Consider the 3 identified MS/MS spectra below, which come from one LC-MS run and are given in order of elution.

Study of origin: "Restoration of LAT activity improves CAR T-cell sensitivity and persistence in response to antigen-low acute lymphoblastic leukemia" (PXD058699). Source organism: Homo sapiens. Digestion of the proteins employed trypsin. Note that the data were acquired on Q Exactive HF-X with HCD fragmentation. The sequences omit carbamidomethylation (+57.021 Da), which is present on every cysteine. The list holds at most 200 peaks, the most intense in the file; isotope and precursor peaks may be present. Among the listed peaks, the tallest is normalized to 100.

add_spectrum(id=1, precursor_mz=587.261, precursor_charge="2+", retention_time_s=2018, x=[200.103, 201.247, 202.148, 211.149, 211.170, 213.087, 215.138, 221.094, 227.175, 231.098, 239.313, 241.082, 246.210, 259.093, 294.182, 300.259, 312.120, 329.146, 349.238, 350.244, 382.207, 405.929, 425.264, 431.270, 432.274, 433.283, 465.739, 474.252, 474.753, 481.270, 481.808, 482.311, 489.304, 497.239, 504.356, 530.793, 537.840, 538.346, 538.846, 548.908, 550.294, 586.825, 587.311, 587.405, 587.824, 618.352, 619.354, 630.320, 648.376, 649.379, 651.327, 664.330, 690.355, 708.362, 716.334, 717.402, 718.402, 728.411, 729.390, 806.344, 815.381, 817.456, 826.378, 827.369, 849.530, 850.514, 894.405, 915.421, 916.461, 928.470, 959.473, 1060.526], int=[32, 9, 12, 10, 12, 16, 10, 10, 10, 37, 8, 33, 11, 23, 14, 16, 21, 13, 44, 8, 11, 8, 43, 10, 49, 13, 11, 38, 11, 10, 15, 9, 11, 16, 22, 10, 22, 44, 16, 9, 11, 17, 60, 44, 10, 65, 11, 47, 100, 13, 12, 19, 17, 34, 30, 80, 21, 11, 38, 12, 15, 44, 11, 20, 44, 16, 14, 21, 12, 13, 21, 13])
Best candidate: EEAQWT(+79.97)PTK(+4.03) - 99%
Molecular formula: C48H69[2H]4N12O20P; Theoretical neutral mass: 1172.5053 Da; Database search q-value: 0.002
Peak annotations: 231.098: a2 | 241.082: b2-H2O | 259.093: b2 | 312.120: b3-H2O | 329.146: int EAQ | 349.238: y3 | 350.244: y3 M+1 | 432.274: y4-H3PO4 | 618.352: y5-H3PO4 | 619.354: y5-H3PO4 M+1 | 716.334: y5 | 817.456: y7-H3PO4 | 826.378: y6-H2O | 827.369: y6-NH3 | 915.421: y7

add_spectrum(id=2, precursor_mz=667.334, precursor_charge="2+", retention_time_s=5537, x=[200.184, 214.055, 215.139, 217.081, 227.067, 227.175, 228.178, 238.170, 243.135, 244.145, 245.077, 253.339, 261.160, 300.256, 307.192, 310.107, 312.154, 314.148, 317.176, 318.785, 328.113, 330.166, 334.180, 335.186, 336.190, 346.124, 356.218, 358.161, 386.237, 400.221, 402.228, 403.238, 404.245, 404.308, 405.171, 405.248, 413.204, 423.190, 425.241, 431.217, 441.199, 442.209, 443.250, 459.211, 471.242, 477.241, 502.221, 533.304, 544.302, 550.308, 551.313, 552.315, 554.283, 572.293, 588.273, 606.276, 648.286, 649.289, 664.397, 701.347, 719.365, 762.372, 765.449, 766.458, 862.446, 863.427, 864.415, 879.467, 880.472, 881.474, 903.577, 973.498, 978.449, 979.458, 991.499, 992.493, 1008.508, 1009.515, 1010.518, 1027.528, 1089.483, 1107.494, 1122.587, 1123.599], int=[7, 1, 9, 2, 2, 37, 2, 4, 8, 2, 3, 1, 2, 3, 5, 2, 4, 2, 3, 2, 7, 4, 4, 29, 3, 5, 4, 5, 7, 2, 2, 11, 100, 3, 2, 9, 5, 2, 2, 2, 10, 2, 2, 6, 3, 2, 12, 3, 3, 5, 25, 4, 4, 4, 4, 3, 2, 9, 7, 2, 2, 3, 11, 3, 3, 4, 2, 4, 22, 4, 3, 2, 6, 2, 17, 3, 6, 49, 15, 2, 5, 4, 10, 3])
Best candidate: LLEDTLFPS(+79.97)SK(+4.03) - 90%; else LLEDTLFPSS(+79.97)K(+4.03) - 10%
Molecular formula: C57H89[2H]4N12O22P; Theoretical neutral mass: 1332.6516 Da; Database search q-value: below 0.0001
Peak annotations, assuming the first: 215.139: int TL | 217.081: int DT | 227.067: int ED-H2O | 227.175: b2 | 228.178: b2 M+1 | 238.170: y2 | 243.135: int LE | 245.077: int ED | 261.160: int LF | 307.192: y3-H3PO4 | 312.154: int DTL-H2O | 328.113: int EDT-H2O | 330.166: int DTL | 346.124: int EDT | 356.218: b3 | 358.161: int LED | 404.245: y4-H3PO4 | 405.171: y3 | 405.248: y4-H3PO4 M+1 | 443.250: a4 | 459.211: int LEDT | 471.242: b4 | 502.221: y4 | 544.302: a5 | 551.313: y5-H3PO4 | 552.315: y5-H3PO4 M+1 | 554.283: b5-H2O | 572.293: b5 | 649.289: y5 | 664.397: y6-H3PO4 | 762.372: y6 | 765.449: y7-H3PO4 | 766.458: y7-H3PO4 M+1 | 863.427: y7 | 880.472: y8-H3PO4 | 881.474: y8-H3PO4 M+1 | 978.449: y8 | 979.458: y8 M+1 | 1009.515: y9-H3PO4 | 1010.518: y9-H3PO4 M+1 | 1089.483: y9-H2O | 1107.494: y9

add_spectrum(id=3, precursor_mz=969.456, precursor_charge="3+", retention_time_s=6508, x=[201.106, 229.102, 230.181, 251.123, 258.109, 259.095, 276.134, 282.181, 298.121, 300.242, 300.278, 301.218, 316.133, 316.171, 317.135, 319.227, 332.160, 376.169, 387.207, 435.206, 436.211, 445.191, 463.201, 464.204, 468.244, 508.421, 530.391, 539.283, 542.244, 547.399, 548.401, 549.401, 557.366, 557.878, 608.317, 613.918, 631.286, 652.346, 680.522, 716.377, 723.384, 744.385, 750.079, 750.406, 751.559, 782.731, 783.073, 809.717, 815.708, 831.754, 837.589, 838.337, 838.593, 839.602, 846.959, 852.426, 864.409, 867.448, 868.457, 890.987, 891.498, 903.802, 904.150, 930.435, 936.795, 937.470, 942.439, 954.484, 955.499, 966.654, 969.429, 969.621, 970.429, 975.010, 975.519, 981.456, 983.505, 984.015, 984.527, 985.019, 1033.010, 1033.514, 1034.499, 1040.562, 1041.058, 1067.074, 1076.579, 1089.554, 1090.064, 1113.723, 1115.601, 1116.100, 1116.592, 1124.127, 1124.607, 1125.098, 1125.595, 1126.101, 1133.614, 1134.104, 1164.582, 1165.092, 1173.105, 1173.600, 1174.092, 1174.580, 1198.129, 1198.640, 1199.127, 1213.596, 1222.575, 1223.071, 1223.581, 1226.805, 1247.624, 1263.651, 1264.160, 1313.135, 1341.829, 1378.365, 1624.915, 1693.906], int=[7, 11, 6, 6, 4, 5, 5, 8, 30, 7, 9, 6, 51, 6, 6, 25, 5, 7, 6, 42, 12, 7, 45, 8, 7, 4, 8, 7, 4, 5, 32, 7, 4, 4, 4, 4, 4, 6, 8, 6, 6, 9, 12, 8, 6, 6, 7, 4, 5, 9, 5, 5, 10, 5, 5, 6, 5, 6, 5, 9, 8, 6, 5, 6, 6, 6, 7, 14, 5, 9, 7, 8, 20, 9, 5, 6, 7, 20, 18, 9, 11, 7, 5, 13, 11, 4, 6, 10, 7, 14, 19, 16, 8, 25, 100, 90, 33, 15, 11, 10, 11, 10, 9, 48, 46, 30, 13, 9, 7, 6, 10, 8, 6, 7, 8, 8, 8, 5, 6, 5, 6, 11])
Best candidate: SPMFPALGEAS(+79.97)S(+79.97)DDDLFQSAK(+4.03)PK(+4.03)PAK(+4.03) - 99%
Molecular formula: C121H178[2H]12N30O46P2S; Theoretical neutral mass: 2905.3400 Da; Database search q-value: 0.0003
Peak annotations: 258.109: int GEA | 282.181: int PAL | 298.121: b3-H2O | 301.218: y3-H2O | 316.133: b3 | 317.135: b3 M+1 | 319.227: y3 | 376.169: int PMF | 435.206: a4 | 436.211: a4 M+1 | 445.191: b4-H2O | 463.201: b4 | 464.204: b4 M+1 | 468.244: int PALGE | 539.283: int PALGEA | 542.244: b5-H2O | 548.401: y5 | 549.401: y5 M+1 | 557.366: y10++ | 613.918: y11++ | 631.286: b6 | 680.522: y6 | 716.377: a7 | 744.385: b7 | 751.559: y7 | 838.593: y8 | 839.602: y8 M+1 | 864.409: y23+++ | 930.435: b9 | 936.795: prec-H3PO4+++ | 966.654: y9 | 1033.010: y19-H3PO4++ | 1033.514: y19-H3PO4++ M+1 | 1089.554: y20-H3PO4++ | 1090.064: y20-H3PO4++ M+1 | 1113.723: y10 | 1173.600: y22-H3PO4++ | 1213.596: y22-H2O++ | 1222.575: y22++ | 1223.071: y22++ M+1 | 1223.581: y22++ M+2 | 1226.805: y11 | 1341.829: y12